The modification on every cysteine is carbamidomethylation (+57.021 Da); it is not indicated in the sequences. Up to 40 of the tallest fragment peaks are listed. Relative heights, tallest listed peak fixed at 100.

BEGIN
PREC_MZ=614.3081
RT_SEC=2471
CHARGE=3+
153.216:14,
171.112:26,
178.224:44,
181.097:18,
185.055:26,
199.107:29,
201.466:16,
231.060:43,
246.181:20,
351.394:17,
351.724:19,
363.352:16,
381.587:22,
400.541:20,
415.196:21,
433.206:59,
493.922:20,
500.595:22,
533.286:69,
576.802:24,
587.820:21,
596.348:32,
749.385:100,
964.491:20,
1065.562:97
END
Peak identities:
* 749.385 = y14^2
* 1065.562 = y10
* 533.286 = y10^2
* 433.206 = int PTFS
* 231.060 = b2
* 596.348 = y5
* 199.107 = int PT
* 171.112 = int PT-CO
* 576.802 = y11^2
* 246.181 = y2
* 181.097 = int PT-H2O
Proposed peptide: DDIPTFSPGDTVNVHVK (prob. 90%)
Precursor error: +1.2 ppm | Intensity explained: 63% | Neutral mass: 1839.902 Da

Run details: Sample organism: Mycolicibacterium smegmatis. Recorded for this sample: material: cells; genotype: wild type (untagged); time: stationary phase (24 h); medium: Middlebrook 7H9 with 0.2% glycerol and 0.05% Tween 80; extract: anti-FLAG immunoprecipitation eluate. Enzymatic digestion was performed using trypsin. MS2 spectra: HCD, acquired on Orbitrap Fusion Lumos.